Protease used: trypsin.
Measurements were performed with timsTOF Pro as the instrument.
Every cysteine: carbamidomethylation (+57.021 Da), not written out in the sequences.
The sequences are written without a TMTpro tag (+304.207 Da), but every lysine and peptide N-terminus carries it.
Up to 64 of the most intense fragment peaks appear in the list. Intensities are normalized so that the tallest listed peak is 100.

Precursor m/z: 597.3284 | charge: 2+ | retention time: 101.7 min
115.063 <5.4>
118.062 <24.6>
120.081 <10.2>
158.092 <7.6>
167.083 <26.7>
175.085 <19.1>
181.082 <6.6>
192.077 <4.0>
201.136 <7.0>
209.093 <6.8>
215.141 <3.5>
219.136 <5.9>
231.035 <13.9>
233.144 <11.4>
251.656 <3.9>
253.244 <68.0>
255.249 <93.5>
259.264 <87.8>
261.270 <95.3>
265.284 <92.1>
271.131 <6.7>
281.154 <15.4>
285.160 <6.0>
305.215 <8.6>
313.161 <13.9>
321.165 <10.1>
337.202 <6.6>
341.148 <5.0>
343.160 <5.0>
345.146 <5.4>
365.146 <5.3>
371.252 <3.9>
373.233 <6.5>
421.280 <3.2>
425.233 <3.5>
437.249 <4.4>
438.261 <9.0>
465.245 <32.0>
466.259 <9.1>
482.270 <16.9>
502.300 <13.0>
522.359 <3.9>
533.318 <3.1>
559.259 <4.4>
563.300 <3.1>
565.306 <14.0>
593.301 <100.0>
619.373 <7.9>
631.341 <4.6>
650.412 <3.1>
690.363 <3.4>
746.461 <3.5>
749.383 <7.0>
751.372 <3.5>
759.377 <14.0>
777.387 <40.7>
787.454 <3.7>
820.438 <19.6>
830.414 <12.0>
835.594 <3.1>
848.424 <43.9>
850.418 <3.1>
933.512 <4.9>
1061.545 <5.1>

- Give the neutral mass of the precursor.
  Evaluating 2 × (m/z − 1.00728) gives 1192.642 Da.

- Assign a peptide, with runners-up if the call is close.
  CQPSAITL [0.95]

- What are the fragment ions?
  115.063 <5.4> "unassigned"
118.062 <24.6> "unassigned"
120.081 <10.2> "unassigned"
158.092 <7.6> "unassigned"
167.083 <26.7> "unassigned"
175.085 <19.1> "unassigned"
181.082 <6.6> "unassigned"
192.077 <4.0> "unassigned"
201.136 <7.0> "unassigned"
209.093 <6.8> "unassigned"
215.141 <3.5> "y2-H2O"
219.136 <5.9> "unassigned"
231.035 <13.9> "unassigned"
233.144 <11.4> "unassigned"
251.656 <3.9> "unassigned"
253.244 <68.0> "unassigned"
255.249 <93.5> "unassigned"
259.264 <87.8> "unassigned"
261.270 <95.3> "unassigned"
265.284 <92.1> "unassigned"
271.131 <6.7> "unassigned"
281.154 <15.4> "unassigned"
285.160 <6.0> "unassigned"
305.215 <8.6> "cleaved tag"
313.161 <13.9> "unassigned"
321.165 <10.1> "unassigned"
337.202 <6.6> "unassigned"
341.148 <5.0> "unassigned"
343.160 <5.0> "unassigned"
345.146 <5.4> "unassigned"
365.146 <5.3> "unassigned"
371.252 <3.9> "unassigned"
373.233 <6.5> "unassigned"
421.280 <3.2> "unassigned"
425.233 <3.5> "unassigned"
437.249 <4.4> "a1"
438.261 <9.0> "unassigned"
465.245 <32.0> "b1"
466.259 <9.1> "unassigned"
482.270 <16.9> "unassigned"
502.300 <13.0> "unassigned"
522.359 <3.9> "unassigned"
533.318 <3.1> "unassigned"
559.259 <4.4> "unassigned"
563.300 <3.1> "unassigned"
565.306 <14.0> "a2"
593.301 <100.0> "b2"
619.373 <7.9> "unassigned"
631.341 <4.6> "unassigned"
650.412 <3.1> "unassigned"
690.363 <3.4> "b3"
746.461 <3.5> "unassigned"
749.383 <7.0> "unassigned"
751.372 <3.5> "unassigned"
759.377 <14.0> "b4-H2O"
777.387 <40.7> "b4"
787.454 <3.7> "unassigned"
820.438 <19.6> "unassigned"
830.414 <12.0> "b5-H2O"
835.594 <3.1> "unassigned"
848.424 <43.9> "b5"
850.418 <3.1> "unassigned"
933.512 <4.9> "unassigned"
1061.545 <5.1> "unassigned"

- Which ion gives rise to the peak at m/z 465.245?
  The ion observed at m/z 465.245 is b1. It represents the first residue (C), charge 1+.